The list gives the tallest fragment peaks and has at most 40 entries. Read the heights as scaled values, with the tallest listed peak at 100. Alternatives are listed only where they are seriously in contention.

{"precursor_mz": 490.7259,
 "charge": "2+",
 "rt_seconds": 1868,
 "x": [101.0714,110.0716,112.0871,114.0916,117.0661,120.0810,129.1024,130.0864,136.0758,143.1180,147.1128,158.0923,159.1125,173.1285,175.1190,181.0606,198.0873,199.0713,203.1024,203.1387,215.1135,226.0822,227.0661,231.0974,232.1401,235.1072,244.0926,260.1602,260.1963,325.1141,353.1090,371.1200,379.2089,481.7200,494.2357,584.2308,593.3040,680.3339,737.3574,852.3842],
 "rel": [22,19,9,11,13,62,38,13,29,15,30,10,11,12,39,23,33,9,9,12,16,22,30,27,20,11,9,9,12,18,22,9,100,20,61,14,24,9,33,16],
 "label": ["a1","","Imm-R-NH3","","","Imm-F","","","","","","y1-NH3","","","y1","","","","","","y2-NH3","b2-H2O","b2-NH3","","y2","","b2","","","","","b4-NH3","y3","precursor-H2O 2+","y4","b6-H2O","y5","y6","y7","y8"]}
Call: QDGSVDFGR (0.99)
Calculated mass: 979.4359 Da
Precursor mass error: +1.3 ppm
Matched intensity: 58%
Backbone bonds with an ion: 8 of 8
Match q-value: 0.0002
Species: Equus caballus
Neutral mass: 979.437 Da

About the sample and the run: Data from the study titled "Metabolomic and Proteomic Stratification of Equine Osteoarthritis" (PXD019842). Species of origin: Equus caballus. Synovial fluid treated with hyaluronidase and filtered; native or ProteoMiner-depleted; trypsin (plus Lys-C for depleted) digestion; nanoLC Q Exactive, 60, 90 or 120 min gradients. Sample conditions: material: synovial fluid; extract: ProteoMiner depleted. The proteins underwent trypsin digestion. Note that the instrument was Q Exactive.